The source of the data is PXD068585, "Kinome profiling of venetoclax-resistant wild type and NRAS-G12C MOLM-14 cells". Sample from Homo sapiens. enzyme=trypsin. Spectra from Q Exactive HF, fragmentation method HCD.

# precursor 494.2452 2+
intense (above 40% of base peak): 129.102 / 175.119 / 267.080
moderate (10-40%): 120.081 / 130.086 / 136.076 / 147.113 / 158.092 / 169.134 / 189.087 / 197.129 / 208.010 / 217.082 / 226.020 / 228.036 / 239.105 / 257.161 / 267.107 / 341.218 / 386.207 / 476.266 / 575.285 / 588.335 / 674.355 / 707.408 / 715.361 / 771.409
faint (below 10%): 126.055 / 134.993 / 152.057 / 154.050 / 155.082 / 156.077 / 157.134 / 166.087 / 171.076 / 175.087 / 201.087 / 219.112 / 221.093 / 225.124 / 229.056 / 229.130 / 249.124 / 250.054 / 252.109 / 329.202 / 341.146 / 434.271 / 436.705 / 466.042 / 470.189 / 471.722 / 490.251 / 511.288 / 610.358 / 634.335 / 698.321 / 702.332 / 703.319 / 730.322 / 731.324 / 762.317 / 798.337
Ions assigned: 147.113 y1 +K; 341.218 y3 +PP; 575.285 y5 +SM(+15.99); 674.355 y6 +V; 771.409 y7 +P; 386.207 y7(2+); 217.082 b2 +SE; 129.102 y1-H2O; 130.086 y1-NH3; 511.288 y5-CH4SO; 610.358 y6-CH4SO; 707.408 y7-CH4SO; 189.087 a2
Rank 1: SEPVSM(+15.99)PPK (99%)
Formula: C42H70N10O15S
Mass error: +1.6 ppm
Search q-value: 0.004
Observed mass: 986.476 Da
Stretches of unproven order: S1-E2, S5-M6